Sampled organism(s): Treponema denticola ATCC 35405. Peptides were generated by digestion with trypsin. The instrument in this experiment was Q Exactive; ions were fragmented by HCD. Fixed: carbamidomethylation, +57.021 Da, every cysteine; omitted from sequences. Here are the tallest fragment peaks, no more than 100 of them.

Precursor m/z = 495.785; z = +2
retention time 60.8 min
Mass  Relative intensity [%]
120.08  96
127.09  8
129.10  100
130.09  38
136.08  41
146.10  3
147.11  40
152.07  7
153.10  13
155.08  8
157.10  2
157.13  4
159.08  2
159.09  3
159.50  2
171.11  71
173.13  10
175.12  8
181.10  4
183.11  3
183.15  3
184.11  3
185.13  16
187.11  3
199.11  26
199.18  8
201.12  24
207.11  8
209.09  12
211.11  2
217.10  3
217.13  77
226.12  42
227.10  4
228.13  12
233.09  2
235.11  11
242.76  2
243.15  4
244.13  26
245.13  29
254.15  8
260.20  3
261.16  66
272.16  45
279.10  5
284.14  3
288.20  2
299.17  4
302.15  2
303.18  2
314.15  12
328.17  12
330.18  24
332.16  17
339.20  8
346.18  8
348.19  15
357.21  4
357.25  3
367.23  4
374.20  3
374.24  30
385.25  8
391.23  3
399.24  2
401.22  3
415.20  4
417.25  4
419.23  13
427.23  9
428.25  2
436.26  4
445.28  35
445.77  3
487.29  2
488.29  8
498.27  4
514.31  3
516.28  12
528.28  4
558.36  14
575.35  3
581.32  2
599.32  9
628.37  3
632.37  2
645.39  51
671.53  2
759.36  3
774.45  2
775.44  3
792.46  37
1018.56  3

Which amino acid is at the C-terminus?
Lysine, written K.

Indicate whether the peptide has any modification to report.
Nope.

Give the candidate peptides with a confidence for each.
1. TPFSLALNK (confidence 99%)

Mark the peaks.
y1+: 147.11
y2+: 261.16
y3+: 374.24
y4+: 445.28
y5+: 558.36
y6+: 645.39
y7+: 792.46
b2+: 199.11
b3+: 346.18
y1-H2O+: 129.10
y1-NH3+: 130.09
y2-H2O+: 243.15
y2-NH3+: 244.13
y3-NH3+: 357.21
y4-NH3+: 428.25
y6-NH3+: 628.37
y7-H2O+: 774.45
y7-NH3+: 775.44
y8-H2O++: 436.26
b2-H2O+: 181.10
b3-H2O+: 328.17
b4-H2O+: 415.20
b5-H2O+: 528.28
b6-H2O+: 599.32
a2+: 171.11
internal LA-CO: 157.13
internal SL-CO: 173.13
internal SL-H2O: 183.11
internal LA: 185.13
internal SL: 201.12
internal FS-CO: 207.11
internal FS-H2O: 217.10
internal PF-CO: 217.13
internal LN: 228.13
internal FS: 235.11
internal PF: 245.13
internal SLA-H2O: 254.15
internal SLA: 272.16
internal ALN: 299.17
internal PFS-H2O: 314.15
internal FSL-H2O: 330.18
internal PFS: 332.16
internal FSL: 348.19
internal SLAL: 385.25
internal FSLA: 419.23
internal PFSLA: 516.28
immonium F: 120.08